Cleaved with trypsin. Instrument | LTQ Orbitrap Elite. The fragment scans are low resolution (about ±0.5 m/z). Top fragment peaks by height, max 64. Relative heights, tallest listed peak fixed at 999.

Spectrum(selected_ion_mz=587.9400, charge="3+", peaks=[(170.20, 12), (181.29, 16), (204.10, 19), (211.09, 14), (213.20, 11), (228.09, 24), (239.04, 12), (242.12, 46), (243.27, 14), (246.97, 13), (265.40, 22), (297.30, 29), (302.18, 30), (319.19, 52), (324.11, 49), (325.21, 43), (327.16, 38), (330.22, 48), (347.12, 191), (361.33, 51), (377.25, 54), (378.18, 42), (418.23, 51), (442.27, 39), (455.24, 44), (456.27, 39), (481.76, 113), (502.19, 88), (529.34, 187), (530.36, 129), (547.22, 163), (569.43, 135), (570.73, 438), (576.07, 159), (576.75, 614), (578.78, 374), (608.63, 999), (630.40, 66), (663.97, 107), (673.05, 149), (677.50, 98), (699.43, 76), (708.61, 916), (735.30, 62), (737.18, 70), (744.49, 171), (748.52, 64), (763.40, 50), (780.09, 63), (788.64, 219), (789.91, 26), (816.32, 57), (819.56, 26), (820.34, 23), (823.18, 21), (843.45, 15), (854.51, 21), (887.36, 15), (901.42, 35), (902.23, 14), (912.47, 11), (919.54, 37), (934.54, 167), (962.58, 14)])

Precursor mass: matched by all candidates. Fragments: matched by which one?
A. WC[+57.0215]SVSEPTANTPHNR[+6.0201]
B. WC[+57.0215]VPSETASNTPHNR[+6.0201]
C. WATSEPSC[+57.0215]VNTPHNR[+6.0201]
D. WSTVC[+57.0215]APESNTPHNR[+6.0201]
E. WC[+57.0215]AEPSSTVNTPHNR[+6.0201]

Candidate E: WC[+57.0215]AEPSSTVNTPHNR[+6.0201].

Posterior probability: 0.99
Fragment assignments: y4+ 529.34; y5+ 630.40; y6+ 744.49; y7+ 843.45; y11++ 608.63; y12++ 673.05; y13++ 708.61; y14++ 788.64; b2+ 347.12; b3+ 418.23; b4+ 547.22; b8+ 919.54; y12-H2O++ 663.97; y13-H2O++ 699.43; b8-H2O+ 901.42; a2+ 319.19; b8-H2O+ iso1 902.23